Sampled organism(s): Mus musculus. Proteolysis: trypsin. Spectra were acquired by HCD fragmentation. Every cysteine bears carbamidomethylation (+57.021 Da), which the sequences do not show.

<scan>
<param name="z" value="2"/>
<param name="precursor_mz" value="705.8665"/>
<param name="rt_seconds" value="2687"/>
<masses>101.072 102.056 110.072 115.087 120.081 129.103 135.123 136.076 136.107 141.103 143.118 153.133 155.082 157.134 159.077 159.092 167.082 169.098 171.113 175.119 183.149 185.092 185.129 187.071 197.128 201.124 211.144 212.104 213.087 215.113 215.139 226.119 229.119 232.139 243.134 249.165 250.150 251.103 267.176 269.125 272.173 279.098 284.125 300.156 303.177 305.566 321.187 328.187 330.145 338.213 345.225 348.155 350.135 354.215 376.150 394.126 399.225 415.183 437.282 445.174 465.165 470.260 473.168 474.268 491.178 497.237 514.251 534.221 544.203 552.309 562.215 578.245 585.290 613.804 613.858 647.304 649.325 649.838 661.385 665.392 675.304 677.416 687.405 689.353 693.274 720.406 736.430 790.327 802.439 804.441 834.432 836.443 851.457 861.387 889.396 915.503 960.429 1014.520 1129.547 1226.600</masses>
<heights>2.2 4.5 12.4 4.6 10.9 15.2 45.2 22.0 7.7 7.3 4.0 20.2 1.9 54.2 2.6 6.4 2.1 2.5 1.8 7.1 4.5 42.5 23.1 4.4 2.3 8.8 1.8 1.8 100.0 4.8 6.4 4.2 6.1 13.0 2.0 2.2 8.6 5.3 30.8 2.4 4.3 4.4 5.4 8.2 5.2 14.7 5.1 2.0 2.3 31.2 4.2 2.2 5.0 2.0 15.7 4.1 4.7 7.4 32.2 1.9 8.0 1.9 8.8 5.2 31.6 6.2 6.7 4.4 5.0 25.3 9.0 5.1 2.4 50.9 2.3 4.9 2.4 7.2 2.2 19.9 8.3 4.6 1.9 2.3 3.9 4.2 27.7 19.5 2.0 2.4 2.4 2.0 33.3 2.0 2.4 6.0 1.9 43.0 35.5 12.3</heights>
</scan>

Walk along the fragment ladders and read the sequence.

The neutral mass is 1409.718 Da for the 2+ precursor at m/z 705.8665.

y ladder, read from the C-terminal end, beginning with water plus a proton (19.018):
y1 153.133: +134.115 = K(+6.02)
y2 267.176: +114.043 = N
y3 338.213: +71.037 = A
y4 437.282: +99.069 = V
y5 552.309: +115.027 = D
y6 665.392: +113.083 = L/I
y7 736.430: +71.038 = A
y8 851.457: +115.027 = D
y9 1014.520: +163.063 = Y
y10 1129.547: +115.027 = D
y11 1226.600: +97.053 = P
MH+ exceeds the last y ion by 184.13, corresponding to a gap that could be A + L/I

Take a proton (1.007) as the start and read the b series from the N-terminus:
b2 185.129: +184.122 = a gap that could be A + L/I
b ion 675.304: +490.175 = an unresolved gap

Result: [gap 184.122]PDYDALDVANK(+6), incomplete where a mass is shown. L stands for leucine or isoleucine, which have the same mass.

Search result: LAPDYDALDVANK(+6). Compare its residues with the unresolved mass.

184.122 = LA (calculated 184.121)
Whole peptide: calculated 1409.713 Da, measured 1409.718.

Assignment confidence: 99%
Fragment assignments: y1 at 153.133, y2 at 267.176, y3 at 338.213, y4 at 437.282, y5 at 552.309, y6 at 665.392, y7 at 736.430, y8 at 851.457, y9 at 1014.520, y10 at 1129.547, y11 at 1226.600, y11(2+) at 613.804, y12(2+) at 649.325, b2 at 185.129, b6 at 675.304, y1-18 at 135.123, y1-17 at 136.107, y2-18 at 249.165, y2-17 at 250.150, y3-17 at 321.187, y8-17 at 834.432, a2 at 157.134, a6 at 647.304, internal AP-28 at 141.103, internal VA-28 at 143.118, internal DA-28 at 159.077, internal AP at 169.098, internal VA at 171.113, internal PD-28 at 185.092, internal DA at 187.071, internal LD-28 at 201.124, internal PD at 213.087, internal LD at 229.119, internal DY-28 at 251.103, internal DY at 279.098, internal APD at 284.125, internal DAL at 300.156, internal LDV at 328.187, internal YDA at 350.135, internal PDY at 376.150, internal DYD at 394.126, internal ALDV at 399.225, internal DALD at 415.183, internal DYDA at 465.165, internal PDYD at 491.178, internal PDYDA at 562.215, imm(Y) at 136.076